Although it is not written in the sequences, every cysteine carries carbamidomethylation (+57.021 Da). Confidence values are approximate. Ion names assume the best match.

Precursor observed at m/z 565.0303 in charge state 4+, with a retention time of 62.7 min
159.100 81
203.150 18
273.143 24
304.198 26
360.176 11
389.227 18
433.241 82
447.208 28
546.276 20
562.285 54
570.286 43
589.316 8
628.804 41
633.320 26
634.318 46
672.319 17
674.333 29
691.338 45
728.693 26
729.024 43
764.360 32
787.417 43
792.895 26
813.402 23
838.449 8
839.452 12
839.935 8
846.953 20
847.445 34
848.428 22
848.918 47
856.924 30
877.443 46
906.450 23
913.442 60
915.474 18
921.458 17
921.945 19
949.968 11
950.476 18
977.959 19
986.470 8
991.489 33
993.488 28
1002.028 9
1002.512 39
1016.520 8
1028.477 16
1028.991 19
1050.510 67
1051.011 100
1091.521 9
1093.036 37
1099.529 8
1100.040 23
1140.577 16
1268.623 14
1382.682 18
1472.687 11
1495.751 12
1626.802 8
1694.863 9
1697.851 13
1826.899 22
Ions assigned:
159.10,z1+
203.15,c2+
273.14,z2+
304.20,c3+
360.18,z3+
433.24,c4+
447.21,z4+
546.28,z5+
562.29,c5+
570.29,z10++
628.80,c11++
633.32,c6+
634.32,z11++
672.32,c12++
674.33,z6+
691.34,z12++
728.69,z19+++
729.02,z19+++ isotope
764.36,c7+
787.42,z7+
792.90,c14++
813.40,z14++
848.92,z15++
856.92,c15++
877.44,c8+
906.45,c16++
913.44,z16++
915.47,z8+
949.97,c17++
950.48,c17++ isotope
977.96,z17++
991.49,c9+
993.49,c18++
1002.51,z9+
1028.48,z18++
1050.51,c19++
1051.01,c19++ isotope
1140.58,z10+H+
1382.68,z12+H+
1495.75,z13+H+
1626.80,z14+H+
Peptide candidates:
  GKTEEAMLNQHSQLQVSSNR: very strong
PTMs: none
Elemental formula: C91H153N31O34S
Calculated mass: 2256.0917 Da
Error: +0.2 ppm
Cleavages seen: 19 of 19
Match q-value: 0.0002
Source protein: Prickle-like protein 2 (Prickle2, Q80Y24)
Measured neutral mass: 2256.092 Da
Order not fixed by the main ion series: none

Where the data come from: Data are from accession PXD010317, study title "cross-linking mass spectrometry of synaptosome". This one is from Mus musculus. Recorded for this sample: run type: fraction series; strain: C57BL/6; material: hippocampus; extract: synaptosome fraction; treatment: DSSO cross-linking; fraction: SCX fraction 19. Protein cleavage by trypsin. Spectra were acquired by ETD fragmentation; the instrument was LTQ Orbitrap Elite.